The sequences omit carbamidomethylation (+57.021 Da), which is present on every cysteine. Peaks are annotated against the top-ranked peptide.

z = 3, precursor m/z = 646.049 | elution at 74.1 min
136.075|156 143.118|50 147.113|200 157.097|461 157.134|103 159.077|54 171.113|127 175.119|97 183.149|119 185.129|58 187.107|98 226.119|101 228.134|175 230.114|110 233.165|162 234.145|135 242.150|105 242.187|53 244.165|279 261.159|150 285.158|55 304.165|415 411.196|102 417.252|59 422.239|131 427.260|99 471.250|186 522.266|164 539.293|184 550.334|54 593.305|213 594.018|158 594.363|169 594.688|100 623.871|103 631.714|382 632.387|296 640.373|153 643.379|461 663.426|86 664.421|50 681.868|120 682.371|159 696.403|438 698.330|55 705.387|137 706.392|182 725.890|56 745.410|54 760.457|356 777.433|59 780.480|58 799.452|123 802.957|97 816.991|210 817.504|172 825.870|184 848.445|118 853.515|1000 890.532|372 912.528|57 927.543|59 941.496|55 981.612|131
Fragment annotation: 147.113 y1, 234.145 y2, 643.379 y6, 853.515 y8, 427.260 y8(2+), 981.612 y9, 696.403 y13(2+), 760.457 y14(2+), 816.991 y15(2+), 890.532 y16(2+), 594.018 y16(3+), 157.097 b1, 304.165 b2, 417.252 b3, 640.373 prec-17(3+), 157.134 AL-28 internal, 185.129 AL internal, 226.119 PQ internal, 233.165 FI-28 internal, 242.187 IK internal, 261.159 FI internal, 411.196 PNAQ internal, 539.293 PNAQK internal
Assignment: [+43.0058]-IFIKPNAQKPLPQALSK
Assignment confidence: firm, 99%
Elemental formula: C90H150N24O23; Explained intensity: 52%; Cleavages seen: 9 of 16; Protein: Exosome complex component 10 (EXOSC10, Q01780); Organism: Homo sapiens; Measured neutral mass: 1935.125 Da; Residues whose order the peaks leave open: P5-Q8, P10-L11, P12-L15

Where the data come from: Sampled organism(s): Homo sapiens. Recorded for this sample: strain: U2OS; treatment: untreated; time: 0 h; extract: His10-SUMO-2 conjugate purification (denaturing). Peptides were generated by digestion with trypsin. The method of fragmentation was HCD.